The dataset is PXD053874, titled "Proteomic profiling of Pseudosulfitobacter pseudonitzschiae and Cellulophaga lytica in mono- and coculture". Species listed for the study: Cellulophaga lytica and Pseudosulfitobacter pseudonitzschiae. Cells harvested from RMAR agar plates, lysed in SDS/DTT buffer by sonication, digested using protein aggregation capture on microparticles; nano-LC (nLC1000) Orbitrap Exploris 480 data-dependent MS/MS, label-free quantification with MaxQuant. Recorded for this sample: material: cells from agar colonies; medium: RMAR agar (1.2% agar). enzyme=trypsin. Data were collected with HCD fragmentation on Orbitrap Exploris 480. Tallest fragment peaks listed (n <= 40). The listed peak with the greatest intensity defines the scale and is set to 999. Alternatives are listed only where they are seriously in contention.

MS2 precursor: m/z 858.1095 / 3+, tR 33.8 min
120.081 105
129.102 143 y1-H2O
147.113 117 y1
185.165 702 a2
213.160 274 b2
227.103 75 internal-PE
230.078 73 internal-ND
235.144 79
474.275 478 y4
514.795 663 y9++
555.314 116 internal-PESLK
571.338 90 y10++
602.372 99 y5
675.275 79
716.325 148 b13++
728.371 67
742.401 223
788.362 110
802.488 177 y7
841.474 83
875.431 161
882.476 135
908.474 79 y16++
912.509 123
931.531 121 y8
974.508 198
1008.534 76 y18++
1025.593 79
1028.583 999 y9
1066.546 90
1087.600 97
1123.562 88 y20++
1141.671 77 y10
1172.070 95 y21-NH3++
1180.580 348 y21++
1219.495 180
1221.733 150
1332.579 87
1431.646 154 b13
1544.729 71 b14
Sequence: VINDDSIAKDMNDLPESLKPMVK - very strong, 99%
Modifications: none
Chemical formula: C110H186N28O38S2
Share of listed intensity explained: 72%
Cleavages seen: 11 of 22
Taxon: Cellulophaga lytica
Observed mass: 2571.307 Da